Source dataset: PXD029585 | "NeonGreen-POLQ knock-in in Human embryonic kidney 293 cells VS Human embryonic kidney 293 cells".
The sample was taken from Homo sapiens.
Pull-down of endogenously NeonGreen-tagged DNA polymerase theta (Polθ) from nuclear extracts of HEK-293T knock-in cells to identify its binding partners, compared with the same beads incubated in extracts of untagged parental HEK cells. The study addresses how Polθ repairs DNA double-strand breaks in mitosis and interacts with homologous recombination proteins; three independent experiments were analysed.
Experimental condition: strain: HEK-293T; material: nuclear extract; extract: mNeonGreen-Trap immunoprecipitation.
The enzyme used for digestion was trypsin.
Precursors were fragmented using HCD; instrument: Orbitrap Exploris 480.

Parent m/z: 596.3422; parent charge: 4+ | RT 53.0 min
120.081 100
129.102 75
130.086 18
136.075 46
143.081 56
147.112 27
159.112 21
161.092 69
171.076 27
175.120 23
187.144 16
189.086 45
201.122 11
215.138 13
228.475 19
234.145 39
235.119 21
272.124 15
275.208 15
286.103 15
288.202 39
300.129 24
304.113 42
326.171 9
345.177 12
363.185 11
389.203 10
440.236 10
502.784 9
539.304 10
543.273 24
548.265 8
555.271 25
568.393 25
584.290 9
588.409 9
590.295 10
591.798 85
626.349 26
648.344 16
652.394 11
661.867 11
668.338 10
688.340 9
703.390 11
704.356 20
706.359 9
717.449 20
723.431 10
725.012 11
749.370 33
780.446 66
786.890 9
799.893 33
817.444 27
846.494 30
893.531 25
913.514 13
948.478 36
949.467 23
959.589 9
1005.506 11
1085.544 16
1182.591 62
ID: KLQKPVEIAEDATLEETLVKK
Confidence in the match: probable, 90%
Mods: none
Elemental formula: C106H184N26O35
Calculated monoisotopic mass: 2381.3417 Da
Precursor mass error: -0.9 ppm
Bonds covered: 8 of 20
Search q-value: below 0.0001
Observed mass: 2381.340 Da
Stretches of unproven order: K1-D11, T17-V19
Fragment assignments: y1-H2O at 129.10; y1-NH3 at 130.09; y1 at 147.11; y2 at 275.21; y5 at 588.41; b11²⁺ at 626.35; b12²⁺ at 661.87; b19³⁺ at 703.39; y6 at 717.45; y7 at 846.49; y8 at 959.59